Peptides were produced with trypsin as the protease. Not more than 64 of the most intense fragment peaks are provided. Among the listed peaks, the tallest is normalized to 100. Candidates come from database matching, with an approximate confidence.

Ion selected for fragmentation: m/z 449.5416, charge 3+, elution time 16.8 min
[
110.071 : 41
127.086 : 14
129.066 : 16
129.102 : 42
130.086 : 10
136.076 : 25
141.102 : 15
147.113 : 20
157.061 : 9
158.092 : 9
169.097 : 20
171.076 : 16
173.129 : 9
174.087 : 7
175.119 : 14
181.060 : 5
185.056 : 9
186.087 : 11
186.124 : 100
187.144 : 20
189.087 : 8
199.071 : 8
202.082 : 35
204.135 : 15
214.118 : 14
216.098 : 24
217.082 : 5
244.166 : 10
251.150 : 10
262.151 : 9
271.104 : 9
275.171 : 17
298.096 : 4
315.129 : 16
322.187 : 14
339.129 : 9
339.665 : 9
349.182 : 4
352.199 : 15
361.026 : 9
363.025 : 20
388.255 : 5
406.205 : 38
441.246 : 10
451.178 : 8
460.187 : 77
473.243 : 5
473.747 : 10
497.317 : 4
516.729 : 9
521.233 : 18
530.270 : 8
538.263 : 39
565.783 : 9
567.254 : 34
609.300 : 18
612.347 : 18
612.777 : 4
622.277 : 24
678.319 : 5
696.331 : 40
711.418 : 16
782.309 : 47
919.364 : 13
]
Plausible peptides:
1) NVTLHC(+57.02)TDGSSR [very high, 99%]
Mods: carbamidomethylation on C6 | Molecular formula: C52H87N19O21S | Explained intensity: 45% | Bond coverage: 10 of 11 | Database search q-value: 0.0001 | Protein's organism: Homo sapiens
Annotation:
  110.071 immonium H
  158.092 y1-17
  175.119 y1
  186.124 a2
  189.087 int. TD-28
  199.071 int. TD-18
  214.118 b2
  217.082 int. TD
  251.150 int. LH
  262.151 y2
  298.096 int. HC(+57.02)
  349.182 y3
  352.199 int. TLH
  406.205 y4
  451.178 y8-18(2+)
  460.187 y8(2+)
  516.729 y9(2+)
  521.233 y5
  567.254 y10(2+)
  622.277 y6
  782.309 y7
  919.364 y8